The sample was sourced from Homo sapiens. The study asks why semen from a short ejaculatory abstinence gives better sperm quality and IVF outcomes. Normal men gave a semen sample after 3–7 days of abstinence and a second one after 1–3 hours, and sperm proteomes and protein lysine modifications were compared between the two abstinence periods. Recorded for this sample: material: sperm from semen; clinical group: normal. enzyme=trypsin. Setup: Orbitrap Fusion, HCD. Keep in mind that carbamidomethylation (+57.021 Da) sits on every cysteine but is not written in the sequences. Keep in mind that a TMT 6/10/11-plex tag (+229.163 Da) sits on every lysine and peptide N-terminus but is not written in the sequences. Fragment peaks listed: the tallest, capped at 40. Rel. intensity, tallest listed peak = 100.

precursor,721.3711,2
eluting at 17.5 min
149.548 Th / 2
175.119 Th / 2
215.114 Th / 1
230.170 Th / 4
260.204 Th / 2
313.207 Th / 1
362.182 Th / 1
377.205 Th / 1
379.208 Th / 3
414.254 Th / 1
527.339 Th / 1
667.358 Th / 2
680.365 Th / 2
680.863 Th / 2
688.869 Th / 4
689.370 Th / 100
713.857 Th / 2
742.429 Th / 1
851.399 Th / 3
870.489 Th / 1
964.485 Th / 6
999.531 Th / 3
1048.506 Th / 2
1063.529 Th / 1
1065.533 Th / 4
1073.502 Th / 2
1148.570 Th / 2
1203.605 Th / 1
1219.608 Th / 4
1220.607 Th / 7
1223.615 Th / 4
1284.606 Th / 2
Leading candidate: M(ox)TISQQEFGR
Confidence: good, 90%
Mass error: +2.9 ppm
Intensity explained: 77%
Backbone bonds with an ion: 5 of 9
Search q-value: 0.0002
Source protein: 26S proteasome non-ATPase regulatory subunit 4 (PSMD4, P55036)
Protein positions: 263-272
Measured neutral mass: 1440.728 Da
Stretches of unproven order: S4-E7, F8-G9
Fragment matches: 175.119 [y1], 379.208 [y3], 851.399 [y7], 964.485 [y8], 1065.533 [y9], 377.205 [b1], 1063.529 [b7], 215.114 [y2-17], 362.182 [y3-17], 1048.506 [y9-17], 414.254 [b2-64], 527.339 [b3-64], 742.429 [b5-64], 870.489 [b6-64], 999.531 [b7-64], 689.370 [parent-64^2], 230.170 [tag ion]